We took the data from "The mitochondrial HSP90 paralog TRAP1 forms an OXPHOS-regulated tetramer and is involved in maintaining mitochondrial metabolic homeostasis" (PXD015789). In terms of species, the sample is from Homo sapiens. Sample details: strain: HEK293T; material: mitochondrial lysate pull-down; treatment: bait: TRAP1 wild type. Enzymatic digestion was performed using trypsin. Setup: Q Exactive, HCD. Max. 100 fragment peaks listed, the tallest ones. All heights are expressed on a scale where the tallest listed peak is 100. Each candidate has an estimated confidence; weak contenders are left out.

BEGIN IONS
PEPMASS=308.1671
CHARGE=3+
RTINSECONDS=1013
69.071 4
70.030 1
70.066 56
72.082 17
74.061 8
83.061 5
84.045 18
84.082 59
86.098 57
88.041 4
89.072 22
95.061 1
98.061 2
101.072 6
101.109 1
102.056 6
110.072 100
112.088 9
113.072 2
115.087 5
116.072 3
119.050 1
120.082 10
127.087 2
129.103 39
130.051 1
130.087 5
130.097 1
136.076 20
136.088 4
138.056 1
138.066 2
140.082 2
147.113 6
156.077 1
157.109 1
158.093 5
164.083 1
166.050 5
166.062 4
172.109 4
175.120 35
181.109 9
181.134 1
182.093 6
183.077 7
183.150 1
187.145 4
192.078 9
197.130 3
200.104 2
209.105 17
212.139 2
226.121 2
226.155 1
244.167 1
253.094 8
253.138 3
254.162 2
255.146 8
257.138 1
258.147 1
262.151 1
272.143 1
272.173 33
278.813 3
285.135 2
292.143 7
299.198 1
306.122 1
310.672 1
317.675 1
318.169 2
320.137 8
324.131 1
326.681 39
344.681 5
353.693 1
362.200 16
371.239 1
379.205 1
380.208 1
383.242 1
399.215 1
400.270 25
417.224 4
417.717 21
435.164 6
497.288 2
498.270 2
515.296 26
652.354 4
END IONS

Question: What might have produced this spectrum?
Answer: AQAHDKPR
Confidence in the match: 99%

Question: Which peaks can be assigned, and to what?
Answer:
70.066 → imm P
84.045 → imm Q-NH3
84.082 → imm K-NH3
88.041 → imm D
101.072 → imm Q
101.109 → imm K
110.072 → imm H
112.088 → imm R-NH3
157.109 → y1-H2O
158.093 → y1-NH3
172.109 → a2
175.120 → y1
181.109 → int(AH-CO)
182.093 → b2-H2O
183.077 → b2-NH3
200.104 → b2
209.105 → int(AH)
226.155 → int(KP)
253.094 → int(HD)
254.162 → y2-H2O
255.146 → y2-NH3
272.173 → y2
317.675 → y5-H2O++
318.169 → y5-NH3++
324.131 → int(AHD)
326.681 → y5++
362.200 → y6++
383.242 → y3-NH3
400.270 → y3
417.224 → y7-H2O++
417.717 → y7-NH3++
497.288 → y4-H2O
498.270 → y4-NH3
515.296 → y4
652.354 → y5

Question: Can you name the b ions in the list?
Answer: b2.

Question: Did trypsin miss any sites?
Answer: No site was missed.

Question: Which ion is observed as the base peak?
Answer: The ion at m/z 110.072 is imm H, corresponding to the immonium ion of histidine.